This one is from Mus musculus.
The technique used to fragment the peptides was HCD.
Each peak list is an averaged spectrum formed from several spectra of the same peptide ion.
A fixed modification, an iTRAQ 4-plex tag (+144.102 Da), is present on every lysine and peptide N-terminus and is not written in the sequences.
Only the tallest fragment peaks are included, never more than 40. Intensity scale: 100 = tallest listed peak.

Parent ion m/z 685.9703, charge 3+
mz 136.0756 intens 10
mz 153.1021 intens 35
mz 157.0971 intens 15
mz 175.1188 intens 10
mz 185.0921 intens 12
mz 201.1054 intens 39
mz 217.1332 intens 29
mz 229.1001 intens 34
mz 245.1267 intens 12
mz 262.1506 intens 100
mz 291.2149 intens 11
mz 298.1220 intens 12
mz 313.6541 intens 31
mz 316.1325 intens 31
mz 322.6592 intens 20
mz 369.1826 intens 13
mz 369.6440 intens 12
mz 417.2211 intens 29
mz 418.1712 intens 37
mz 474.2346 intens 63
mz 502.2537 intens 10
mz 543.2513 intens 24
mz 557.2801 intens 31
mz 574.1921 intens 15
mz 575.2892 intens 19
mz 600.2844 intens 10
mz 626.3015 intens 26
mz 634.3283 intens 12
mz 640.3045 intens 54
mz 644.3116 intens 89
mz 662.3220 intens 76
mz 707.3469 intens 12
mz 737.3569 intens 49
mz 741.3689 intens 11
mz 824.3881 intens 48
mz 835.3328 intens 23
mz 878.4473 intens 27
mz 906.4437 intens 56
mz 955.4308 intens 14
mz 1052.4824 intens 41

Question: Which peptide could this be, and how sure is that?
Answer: GSQGTSPFPMSPPS(+79.97)PDSR
Probability correct: 0.99
Other candidates: none

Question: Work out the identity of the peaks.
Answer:
175.1188  y1
262.1506  y2
369.6440  y6²⁺
835.3328  y7
418.1712  y7²⁺
417.2211  b3
575.2892  b5
662.3220  b6
906.4437  b8
245.1267  y2-NH3
543.2513  y5-H3PO4
640.3045  y6-H3PO4
737.3569  y7-H3PO4
369.1826  y7-H3PO4²⁺
824.3881  y8-H3PO4
955.4308  y9-H3PO4
1052.4824  y10-H3PO4
600.2844  y11-H3PO4²⁺
557.2801  b5-H2O
644.3116  b6-H2O
741.3689  b7-H2O
634.3283  a6
878.4473  a8
157.0971  int. SP-CO
185.0921  int. SP
201.1054  int. PM-CO
229.1001  int. PM
298.1220  int. PMS-H2O
316.1325  int. PMS
574.1921  int. PPS(+79.97)PD

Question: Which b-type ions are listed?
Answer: b3, b5, b6 and b8.

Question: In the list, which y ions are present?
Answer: y1, y2, y6 and y7.

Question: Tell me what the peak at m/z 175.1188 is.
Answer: m/z 175.1188 corresponds to y1, i.e. the last residue (R), charge 1+.